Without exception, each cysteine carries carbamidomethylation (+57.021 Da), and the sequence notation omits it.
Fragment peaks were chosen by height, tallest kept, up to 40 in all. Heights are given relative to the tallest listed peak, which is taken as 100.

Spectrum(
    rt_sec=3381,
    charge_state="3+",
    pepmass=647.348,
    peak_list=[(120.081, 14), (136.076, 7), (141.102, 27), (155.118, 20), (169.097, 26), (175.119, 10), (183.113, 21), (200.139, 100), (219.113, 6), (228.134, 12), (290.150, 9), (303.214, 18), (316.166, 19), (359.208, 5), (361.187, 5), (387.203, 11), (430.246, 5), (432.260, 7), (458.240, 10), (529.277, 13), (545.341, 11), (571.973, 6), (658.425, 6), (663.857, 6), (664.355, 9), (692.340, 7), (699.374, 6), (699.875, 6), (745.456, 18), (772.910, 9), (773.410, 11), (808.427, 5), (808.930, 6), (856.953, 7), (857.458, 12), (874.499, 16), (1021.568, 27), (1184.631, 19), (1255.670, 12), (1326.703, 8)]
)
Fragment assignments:
- immonium F, 120.081
- immonium Y, 136.076
- int. PA-CO, 141.102
- int. PA, 169.097
- y1, 175.119
- a2, 200.139
- int. AF, 219.113
- b2, 228.134
- int. AFA, 290.150
- y2, 303.214
- int. PAF, 316.166
- int. AFAA, 361.187
- int. PAFA, 387.203
- y3, 432.260
- int. PAFAA, 458.240
- int. PAFAAA, 529.277
- y4, 545.341
- y5, 658.425
- y11²⁺, 663.857
- y11²⁺ 13C, 664.355
- y12²⁺, 699.374
- y12²⁺ 13C, 699.875
- y6, 745.456
- y13²⁺, 772.910
- y13²⁺ 13C, 773.410
- y14²⁺, 808.427
- y14²⁺ 13C, 808.930
- y15²⁺, 856.953
- y15²⁺ 13C, 857.458
- y7, 874.499
- y8, 1021.568
- y9, 1184.631
- y10, 1255.670
- y11, 1326.703
Candidate: NIPAFAAAYFESLLEKR 0.99
Formula: C91H138N22O25 | Calculated monoisotopic mass: 1939.0203 Da | From protein: Sperm surface protein Sp17 (SPA17, Q15506) | Residues: 34-50 | Neutral mass: 1939.022 Da | Residues whose order the peaks leave open: N1-I2

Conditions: The biological material was derived from Homo sapiens. The spectra were recorded with HCD fragmentation.